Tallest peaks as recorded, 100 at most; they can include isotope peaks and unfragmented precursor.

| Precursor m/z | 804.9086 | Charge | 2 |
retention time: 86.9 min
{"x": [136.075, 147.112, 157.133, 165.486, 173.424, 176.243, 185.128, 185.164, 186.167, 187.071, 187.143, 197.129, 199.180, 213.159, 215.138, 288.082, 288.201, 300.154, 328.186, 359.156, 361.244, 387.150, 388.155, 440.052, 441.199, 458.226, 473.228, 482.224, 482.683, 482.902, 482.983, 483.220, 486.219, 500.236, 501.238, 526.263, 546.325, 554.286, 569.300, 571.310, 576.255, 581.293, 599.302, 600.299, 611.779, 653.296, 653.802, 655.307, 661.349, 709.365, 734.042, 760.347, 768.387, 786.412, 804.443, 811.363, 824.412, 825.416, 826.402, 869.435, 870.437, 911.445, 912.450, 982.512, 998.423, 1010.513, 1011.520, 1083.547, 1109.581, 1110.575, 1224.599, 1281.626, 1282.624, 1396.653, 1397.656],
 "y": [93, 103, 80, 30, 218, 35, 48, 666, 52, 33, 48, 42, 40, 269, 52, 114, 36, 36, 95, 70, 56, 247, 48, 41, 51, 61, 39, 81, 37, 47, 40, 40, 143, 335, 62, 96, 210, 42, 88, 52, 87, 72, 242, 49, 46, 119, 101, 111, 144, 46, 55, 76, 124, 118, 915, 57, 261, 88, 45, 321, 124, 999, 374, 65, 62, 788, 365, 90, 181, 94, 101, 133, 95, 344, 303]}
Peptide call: LVDGDVVSYDGQTIK
Probability: 99%
Mods: none; Calculated monoisotopic mass: 1607.8043 Da; Precursor error: -1.0 ppm; Matched intensity: 65%; Cleavages seen: 11 of 14; Protein match: RNA-binding S4 domain-containing protein (WMQ36_09865, A0ABV1D6Q9); Precursor neutral mass: 1607.803 Da
Fragment assignments:
m/z 911.445: y8+
m/z 1010.513: y9+
m/z 185.164: a2+
m/z 912.450: y8+ isotope
m/z 1011.520: y9+ isotope
m/z 1396.653: y13+
m/z 500.236: b5+
m/z 1397.656: y13+ isotope
m/z 213.159: b2+
m/z 824.412: y7+
m/z 387.150: int(VDGD)
m/z 599.302: b6+
m/z 546.325: y5+
m/z 1109.581: y10+
m/z 661.349: y6+
m/z 1281.626: y12+
m/z 288.082: int(DGD)
m/z 147.112: y1+
m/z 1224.599: y11+
m/z 1282.624: y12+ isotope
m/z 328.186: b3+
m/z 1110.575: y10+ isotope
m/z 136.075: imm(Y)
m/z 825.416: y7+ isotope
m/z 482.224: b5-H2O+
m/z 581.293: b6-H2O+
m/z 501.238: b5+ isotope
m/z 361.244: y3+
m/z 571.310: a6+
m/z 186.167: a2+ isotope
m/z 215.138: int(TI)
m/z 388.155: int(VDGD) isotope
m/z 187.143: int(TI-CO)
m/z 197.129: int(TI-H2O)

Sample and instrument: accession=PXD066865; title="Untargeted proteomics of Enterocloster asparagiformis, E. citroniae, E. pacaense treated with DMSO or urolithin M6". Experimental condition: material: cell lysate; treatment: vehicle (DMSO); time: 4 h. Cleavage enzyme: trypsin. Note that the instrument was Orbitrap Fusion.